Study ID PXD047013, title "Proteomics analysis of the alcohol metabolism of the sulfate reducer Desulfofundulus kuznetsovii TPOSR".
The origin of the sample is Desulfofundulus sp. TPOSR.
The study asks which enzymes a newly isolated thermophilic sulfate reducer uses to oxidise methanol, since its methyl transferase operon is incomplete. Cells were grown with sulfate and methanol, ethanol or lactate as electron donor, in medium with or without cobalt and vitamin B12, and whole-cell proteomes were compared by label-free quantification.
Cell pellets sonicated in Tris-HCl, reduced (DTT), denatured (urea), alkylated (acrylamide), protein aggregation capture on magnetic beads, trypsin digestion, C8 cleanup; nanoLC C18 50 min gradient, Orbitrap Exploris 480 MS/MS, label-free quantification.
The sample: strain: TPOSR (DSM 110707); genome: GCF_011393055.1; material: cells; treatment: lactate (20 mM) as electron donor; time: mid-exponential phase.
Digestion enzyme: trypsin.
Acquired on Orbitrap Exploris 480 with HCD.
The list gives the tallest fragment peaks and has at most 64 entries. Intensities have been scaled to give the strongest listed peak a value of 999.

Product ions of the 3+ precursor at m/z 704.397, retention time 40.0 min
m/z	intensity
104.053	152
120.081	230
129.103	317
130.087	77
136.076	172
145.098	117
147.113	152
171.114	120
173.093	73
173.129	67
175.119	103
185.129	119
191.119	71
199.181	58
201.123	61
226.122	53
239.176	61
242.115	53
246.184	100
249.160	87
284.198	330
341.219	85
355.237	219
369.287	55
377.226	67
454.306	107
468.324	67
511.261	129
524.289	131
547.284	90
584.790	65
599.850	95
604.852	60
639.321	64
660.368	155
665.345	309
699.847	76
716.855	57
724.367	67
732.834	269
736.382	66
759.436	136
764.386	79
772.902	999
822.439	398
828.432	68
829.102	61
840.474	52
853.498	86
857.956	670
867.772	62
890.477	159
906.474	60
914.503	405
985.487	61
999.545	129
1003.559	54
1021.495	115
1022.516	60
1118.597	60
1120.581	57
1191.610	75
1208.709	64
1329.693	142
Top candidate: IGIIAVPPRAAQDVADFMVK 99%
Mods: none
Matched intensity: 55%
Cleavages seen: 12 of 19
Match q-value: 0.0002
Source protein: Redox-sensing transcriptional repressor Rex (rex, A0A1M6L7M0)
Residues: 148-167
Observed mass: 2110.169 Da
Order not shown by the fragments: P8-A15
Peaks accounted for: 104.05 = immonium M; 120.08 = immonium F; 129.10 = y1-H2O; 130.09 = y1-NH3; 147.11 = y1; 171.11 = b2; 185.13 = int. IA; 246.18 = y2; 284.20 = b3; 355.24 = int. GIIA; 377.23 = y3; 468.32 = b5; 524.29 = y4; 639.32 = y5; 724.37 = y13²⁺; 764.39 = y14-NH3²⁺; 772.90 = y14²⁺; 822.44 = y15²⁺; 857.96 = y16²⁺; 914.50 = y17²⁺; 999.55 = y19²⁺